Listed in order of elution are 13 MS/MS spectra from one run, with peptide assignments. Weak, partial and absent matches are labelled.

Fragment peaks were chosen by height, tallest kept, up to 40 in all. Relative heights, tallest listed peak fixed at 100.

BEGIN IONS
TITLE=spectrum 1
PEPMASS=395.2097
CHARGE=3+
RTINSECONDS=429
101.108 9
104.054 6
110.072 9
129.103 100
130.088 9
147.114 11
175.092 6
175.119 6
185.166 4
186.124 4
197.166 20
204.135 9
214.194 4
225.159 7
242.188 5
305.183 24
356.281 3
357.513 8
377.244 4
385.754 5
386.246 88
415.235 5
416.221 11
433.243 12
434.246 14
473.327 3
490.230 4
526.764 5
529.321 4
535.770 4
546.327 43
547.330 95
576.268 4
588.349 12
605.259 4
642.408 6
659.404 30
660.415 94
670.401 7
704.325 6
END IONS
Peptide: IHTKVDEEGR, probability 90%
Chemical formula: C49H82N16O18 | Monoisotopic mass: 1182.5993 Da | Bond coverage: 5 of 9 | Observed mass: 1182.607 Da | Residues the ladder does not order: H2-K4, E7-G9
Fragment ions:
101.11 immonium K
110.07 immonium H
175.12 y1
357.51 y9+++
490.23 y4
526.76 y9-H2O++
535.77 y9++
605.26 y5
704.33 y6

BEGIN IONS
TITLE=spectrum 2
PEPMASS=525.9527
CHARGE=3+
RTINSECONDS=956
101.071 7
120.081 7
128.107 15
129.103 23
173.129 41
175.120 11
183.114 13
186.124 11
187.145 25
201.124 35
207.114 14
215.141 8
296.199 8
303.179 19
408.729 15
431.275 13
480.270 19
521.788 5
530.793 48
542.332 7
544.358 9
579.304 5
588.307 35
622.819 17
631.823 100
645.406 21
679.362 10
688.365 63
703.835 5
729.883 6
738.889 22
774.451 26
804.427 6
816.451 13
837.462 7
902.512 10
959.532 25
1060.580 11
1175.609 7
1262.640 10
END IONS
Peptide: VTLSDTGQETLKGAR, probability 99%
Chemical formula: C65H114N20O25 | Monoisotopic mass: 1574.8264 Da | Bond coverage: 13 of 14 | Observed mass: 1574.836 Da | Residues the ladder does not order: G13-A14
Fragment ions:
101.07 immonium Q
173.13 a2
175.12 y1
183.11 b2-H2O
186.12 internal-KG
187.15 internal-TL-CO
201.12 b2
215.14 internal-TL
296.20 b3-H2O
303.18 y3
431.28 y4
480.27 y9++
521.79 y10-H2O++
530.79 y10++
544.36 y5
579.30 y11-H2O++
588.31 y11++
622.82 y12-H2O++
631.82 y12++
645.41 y6
679.36 y13-H2O++
688.37 y13++
729.88 y14-H2O++
738.89 y14++
774.45 y7
902.51 y8
959.53 y9
1060.58 y10
1175.61 y11
1262.64 y12

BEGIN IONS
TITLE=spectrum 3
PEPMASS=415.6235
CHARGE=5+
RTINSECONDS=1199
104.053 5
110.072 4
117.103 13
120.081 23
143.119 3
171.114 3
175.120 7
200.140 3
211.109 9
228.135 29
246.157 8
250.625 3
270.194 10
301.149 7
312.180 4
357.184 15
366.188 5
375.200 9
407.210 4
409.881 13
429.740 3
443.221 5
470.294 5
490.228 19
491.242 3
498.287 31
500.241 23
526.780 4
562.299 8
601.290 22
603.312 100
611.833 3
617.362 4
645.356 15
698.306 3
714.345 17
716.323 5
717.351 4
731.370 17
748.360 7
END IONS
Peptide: LLEHDIMVAGHHINYRR, probability 90%
Chemical formula: C91H144N30O24S | Monoisotopic mass: 2073.0690 Da | Bond coverage: 5 of 16 | Observed mass: 2073.081 Da | Residues the ladder does not order: L1-M7, G10-H11, H12-R16
Fragment ions:
104.05 immonium M
110.07 immonium H
175.12 y1
228.14 internal-VAG
375.20 y9+++
429.74 y6++
526.78 y8++
562.30 y9++
611.83 y10++
Further peaks fit a co-eluting peptide: RLPMFTGMHR/3 at m/z 415.89, with b2 270.19, y2 312.18, y3 443.22, b4 498.29, y4 500.24, y5 601.29, b5 645.36, y6 748.36

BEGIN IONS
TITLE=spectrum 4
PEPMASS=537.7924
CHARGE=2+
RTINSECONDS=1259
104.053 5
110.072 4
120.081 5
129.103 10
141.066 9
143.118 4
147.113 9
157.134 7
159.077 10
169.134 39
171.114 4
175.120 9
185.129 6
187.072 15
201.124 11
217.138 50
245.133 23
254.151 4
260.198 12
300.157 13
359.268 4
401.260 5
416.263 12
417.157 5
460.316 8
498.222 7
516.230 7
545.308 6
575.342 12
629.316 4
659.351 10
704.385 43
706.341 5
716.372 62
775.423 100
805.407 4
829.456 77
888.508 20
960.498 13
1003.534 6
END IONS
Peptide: ADIAEDTVLK, probability 99%
Chemical formula: C46H79N11O18 | Monoisotopic mass: 1073.5605 Da | Bond coverage: 9 of 9 | Observed mass: 1073.570 Da | Residues the ladder does not order: none
Fragment ions:
129.10 y1-H2O
147.11 y1
159.08 a2
187.07 b2
260.20 y2
300.16 b3
359.27 y3
460.32 y4
575.34 y5
704.39 y6
775.42 y7
888.51 y8
1003.53 y9

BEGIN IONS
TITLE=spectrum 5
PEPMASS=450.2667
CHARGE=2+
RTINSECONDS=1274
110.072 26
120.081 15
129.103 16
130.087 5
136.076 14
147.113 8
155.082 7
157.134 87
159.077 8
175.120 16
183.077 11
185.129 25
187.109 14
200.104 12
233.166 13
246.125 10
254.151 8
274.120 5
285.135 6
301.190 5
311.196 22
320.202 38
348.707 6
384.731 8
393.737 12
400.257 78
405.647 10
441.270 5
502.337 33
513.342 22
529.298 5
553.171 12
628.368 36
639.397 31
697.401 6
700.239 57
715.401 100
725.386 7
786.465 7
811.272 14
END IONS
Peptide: ALSDIPGVK, probability 99%
Chemical formula: C40H70N10O13 | Monoisotopic mass: 898.5124 Da | Bond coverage: 5 of 8 | Observed mass: 898.519 Da | Residues the ladder does not order: A1-L2, P6-V8
Fragment ions:
129.10 y1-H2O
130.09 y1-NH3
147.11 y1
155.08 internal-PG
157.13 a2
185.13 b2
254.15 b3-H2O
400.26 y4
513.34 y5
628.37 y6
715.40 y7

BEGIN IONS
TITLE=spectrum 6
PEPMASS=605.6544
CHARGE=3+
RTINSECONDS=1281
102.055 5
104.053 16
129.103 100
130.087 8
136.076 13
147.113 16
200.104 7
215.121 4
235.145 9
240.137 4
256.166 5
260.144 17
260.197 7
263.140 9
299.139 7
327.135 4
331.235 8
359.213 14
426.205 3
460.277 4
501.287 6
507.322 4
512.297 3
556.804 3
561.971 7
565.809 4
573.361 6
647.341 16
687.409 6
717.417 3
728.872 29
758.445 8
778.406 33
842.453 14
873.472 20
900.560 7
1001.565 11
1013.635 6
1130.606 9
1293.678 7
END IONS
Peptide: MKVYYEKDANLEALK, probability 99%
Chemical formula: C82H131N19O25S | Monoisotopic mass: 1813.9284 Da | Bond coverage: 14 of 14 | Observed mass: 1813.941 Da | Residues the ladder does not order: none
Fragment ions:
102.06 immonium E
104.05 immonium M
129.10 y1-H2O
130.09 y1-NH3
136.08 immonium Y
147.11 y1
235.15 internal-VY-CO
260.14 b2
260.20 y2
263.14 internal-VY
299.14 internal-YY-CO
327.14 internal-YY
331.24 y3
359.21 b3
426.21 internal-VYY
460.28 y4
501.29 y9++
556.80 y10-H2O++
561.97 y14+++
565.81 y10++
573.36 y5
647.34 y11++
687.41 y6
728.87 y12++
758.45 y7
778.41 y13++
842.45 y14++
873.47 y8
1001.57 y9
1130.61 y10
1293.68 y11

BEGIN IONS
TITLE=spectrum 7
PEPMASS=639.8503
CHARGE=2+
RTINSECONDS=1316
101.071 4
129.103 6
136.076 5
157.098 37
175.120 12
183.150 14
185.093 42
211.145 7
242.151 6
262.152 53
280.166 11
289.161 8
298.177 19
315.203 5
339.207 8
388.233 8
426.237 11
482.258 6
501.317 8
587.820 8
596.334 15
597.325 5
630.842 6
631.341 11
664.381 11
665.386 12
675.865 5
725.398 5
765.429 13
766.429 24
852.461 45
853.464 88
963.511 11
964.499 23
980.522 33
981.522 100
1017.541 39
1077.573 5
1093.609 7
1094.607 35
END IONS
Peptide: SPIQSTYLVNR at M+1, probability 90%
Chemical formula: C56H92N16O18 | Monoisotopic mass: 1276.6776 Da | Bond coverage: 9 of 10 | Observed mass: 1277.686 Da (M+1 peak) | Residues the ladder does not order: S1-P2
Fragment ions:
101.07 immonium Q
136.08 immonium Y
157.10 a2
175.12 y1
185.09 b2
280.17 b3-H2O
289.16 y2
298.18 b3
339.21 internal-PIQ
388.23 y3
426.24 b4
501.32 y4
630.84 precursor-NH3++
631.34 precursor-NH3++ 13C
664.38 y5
665.39 y5 13C
765.43 y6
766.43 y6 13C
852.46 y7
853.46 y7 13C
980.52 y8
981.52 y8 13C
1093.61 y9
1094.61 y9 13C

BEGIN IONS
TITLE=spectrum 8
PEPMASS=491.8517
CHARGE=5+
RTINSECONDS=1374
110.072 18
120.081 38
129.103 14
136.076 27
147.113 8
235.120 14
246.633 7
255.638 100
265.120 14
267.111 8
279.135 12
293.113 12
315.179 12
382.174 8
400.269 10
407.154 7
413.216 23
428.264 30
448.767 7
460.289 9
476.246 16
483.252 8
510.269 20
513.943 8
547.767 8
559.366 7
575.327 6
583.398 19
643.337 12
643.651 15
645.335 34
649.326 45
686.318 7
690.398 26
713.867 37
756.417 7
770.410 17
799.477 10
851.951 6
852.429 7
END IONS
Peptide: RASLFNTDRIDHLYQDPHEK, probability 99%
Chemical formula: C107H163N33O34 | Monoisotopic mass: 2454.2040 Da | Bond coverage: 9 of 19 | Observed mass: 2454.222 Da | Residues the ladder does not order: R1-S3, N6-D11, Y14-D16, H18-E19
Fragment ions:
110.07 immonium H
120.08 immonium F
129.10 y1-H2O
136.08 immonium Y
147.11 y1
235.12 internal-PH
246.63 y4-H2O++
255.64 y4++
267.11 internal-HE
315.18 b3
400.27 a4
413.22 y3
428.26 b4
476.25 b12+++
510.27 y4
513.94 b13+++
575.33 b5
645.34 b11++
649.33 b16+++
713.87 b12++
770.41 b13++

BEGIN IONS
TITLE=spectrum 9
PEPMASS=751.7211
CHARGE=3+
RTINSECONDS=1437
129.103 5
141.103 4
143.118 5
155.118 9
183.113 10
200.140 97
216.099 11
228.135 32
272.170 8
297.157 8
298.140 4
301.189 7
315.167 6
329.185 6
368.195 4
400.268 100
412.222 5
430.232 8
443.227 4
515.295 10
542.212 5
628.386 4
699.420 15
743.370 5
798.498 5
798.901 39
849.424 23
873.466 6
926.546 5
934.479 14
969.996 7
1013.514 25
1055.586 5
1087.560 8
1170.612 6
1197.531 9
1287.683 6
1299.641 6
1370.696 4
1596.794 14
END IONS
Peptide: NISAGITPEAEDEQVAIDPRK, probability 99%
Chemical formula: C95H157N27O36 | Monoisotopic mass: 2252.1285 Da | Bond coverage: 14 of 20 | Observed mass: 2252.141 Da | Residues the ladder does not order: N1-I2, P8-E9, A10-E11, Q14-V15, P19-K21
Fragment ions:
129.10 y1-H2O
200.14 a2
216.10 internal-SAG
228.14 b2
297.16 b3-H2O
298.14 b3-NH3
315.17 b3
329.19 internal-ISAG
368.20 b4-H2O
400.27 y3
443.23 b5
515.30 y4
542.21 internal-PEAED
628.39 y5
699.42 y6
798.90 y14++
849.42 y15++
926.55 y8
934.48 y17++
970.00 y18++
1013.51 y19++
1055.59 y9
1170.61 y10
1370.70 y12
1596.79 y14

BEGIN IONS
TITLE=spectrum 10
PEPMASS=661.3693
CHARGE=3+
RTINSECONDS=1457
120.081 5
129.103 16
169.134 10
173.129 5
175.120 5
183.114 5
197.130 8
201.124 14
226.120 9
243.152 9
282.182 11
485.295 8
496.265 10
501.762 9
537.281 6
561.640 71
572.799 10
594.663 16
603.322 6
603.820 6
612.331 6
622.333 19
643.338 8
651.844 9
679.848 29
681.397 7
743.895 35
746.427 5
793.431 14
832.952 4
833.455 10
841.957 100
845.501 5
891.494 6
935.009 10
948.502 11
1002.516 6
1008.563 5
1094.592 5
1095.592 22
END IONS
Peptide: ISVPVKDVAAPFGTDGRPR, probability 99%
Chemical formula: C88H144N26O26 | Monoisotopic mass: 1981.0745 Da | Bond coverage: 12 of 18 | Observed mass: 1981.086 Da | Residues the ladder does not order: P11-D15, G16-P18
Fragment ions:
120.08 immonium F
169.13 internal-VP-CO
173.13 a2
175.12 y1
183.11 b2-H2O
197.13 internal-VP
201.12 b2
243.15 y4++
282.18 b3-H2O
485.30 y4
501.76 y9++
537.28 y10++
561.64 y16+++
572.80 y11++
594.66 y17+++
622.33 y12++
679.85 y13++
743.90 y14++
793.43 y15++
832.95 y16-H2O++
841.96 y16++
891.49 y17++
935.01 y18++
1002.52 y9

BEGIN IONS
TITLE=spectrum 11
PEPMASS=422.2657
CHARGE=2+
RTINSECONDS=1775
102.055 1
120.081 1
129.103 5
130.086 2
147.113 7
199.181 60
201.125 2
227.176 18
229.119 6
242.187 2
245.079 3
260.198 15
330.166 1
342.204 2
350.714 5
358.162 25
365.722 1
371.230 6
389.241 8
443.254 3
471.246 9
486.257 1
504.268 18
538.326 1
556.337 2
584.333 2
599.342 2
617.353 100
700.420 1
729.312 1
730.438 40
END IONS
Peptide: LLLDELK, probability 90% / LLIDELK, probability 5%
Mass alone cannot separate the I and L versions.
Chemical formula: C39H70N8O12 | Monoisotopic mass: 842.5113 Da | Bond coverage: 6 of 6 | Observed mass: 842.517 Da | Residues the ladder does not order: none
Fragment ions, assuming the first:
102.06 immonium E
129.10 y1-H2O
130.09 y1-NH3
147.11 y1
199.18 a2
201.13 internal-LD-CO
227.18 b2
229.12 internal-LD
242.19 y2-H2O
245.08 internal-DE
260.20 y2
342.20 internal-LLD
358.16 internal-LDE
365.72 y6++
371.23 y3-H2O
389.24 y3
471.25 internal-LLDE
486.26 y4-H2O
504.27 y4
556.34 a5
584.33 b5
599.34 y5-H2O
617.35 y5
730.44 y6

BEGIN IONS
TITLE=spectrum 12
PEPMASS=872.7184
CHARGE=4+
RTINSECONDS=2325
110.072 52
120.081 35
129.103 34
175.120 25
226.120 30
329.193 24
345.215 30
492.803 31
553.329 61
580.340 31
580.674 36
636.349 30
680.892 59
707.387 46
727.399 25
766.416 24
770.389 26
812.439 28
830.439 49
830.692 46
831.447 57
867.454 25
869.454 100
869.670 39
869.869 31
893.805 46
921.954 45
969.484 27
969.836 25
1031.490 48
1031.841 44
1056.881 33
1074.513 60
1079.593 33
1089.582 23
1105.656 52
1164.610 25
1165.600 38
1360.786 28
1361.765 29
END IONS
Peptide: LGPQGVLDTITIDHGYFTGAAPGTPVATHLGVVGR, probability 60% / something else, probability 40%
Observed mass: 3486.844 Da
Fragment ions:
110.07 immonium H
120.08 immonium F
175.12 y1
226.12 internal-APG
553.33 y11++
680.89 y14++
1105.66 y11
1360.79 y14

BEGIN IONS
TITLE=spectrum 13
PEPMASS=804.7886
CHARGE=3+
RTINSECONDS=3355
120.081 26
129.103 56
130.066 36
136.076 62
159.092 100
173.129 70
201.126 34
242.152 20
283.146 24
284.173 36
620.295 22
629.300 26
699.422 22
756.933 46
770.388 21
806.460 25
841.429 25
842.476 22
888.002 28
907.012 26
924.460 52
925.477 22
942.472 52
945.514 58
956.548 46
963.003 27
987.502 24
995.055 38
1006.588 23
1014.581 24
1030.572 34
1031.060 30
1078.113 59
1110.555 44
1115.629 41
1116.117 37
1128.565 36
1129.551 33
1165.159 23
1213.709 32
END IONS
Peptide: GTVGSVVETVIDRAIADGVIVVDK, probability 60% / something else, probability 40%
Observed mass: 2411.344 Da
Fragment ions:
129.10 y1-H2O
842.48 y16++
907.01 y17++
956.55 y18++
1078.11 y21++

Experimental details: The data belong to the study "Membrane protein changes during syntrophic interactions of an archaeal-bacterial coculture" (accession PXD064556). Species in the dataset: Nitratidesulfovibrio vulgaris str. Hildenborough and Methanococcus maripaludis S2. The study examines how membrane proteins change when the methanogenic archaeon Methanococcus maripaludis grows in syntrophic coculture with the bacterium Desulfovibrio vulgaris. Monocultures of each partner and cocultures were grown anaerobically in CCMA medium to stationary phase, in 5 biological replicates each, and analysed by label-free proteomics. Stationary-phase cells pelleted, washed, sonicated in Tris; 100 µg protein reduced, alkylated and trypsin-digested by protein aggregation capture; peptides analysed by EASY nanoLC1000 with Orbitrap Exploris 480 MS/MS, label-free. Conditions of this sample: material: whole cells; medium: CCMA medium, anaerobic, 37 °C; time: stationary phase. The proteins were cleaved with trypsin. Spectra were acquired by HCD fragmentation; the instrument was Orbitrap Exploris 480.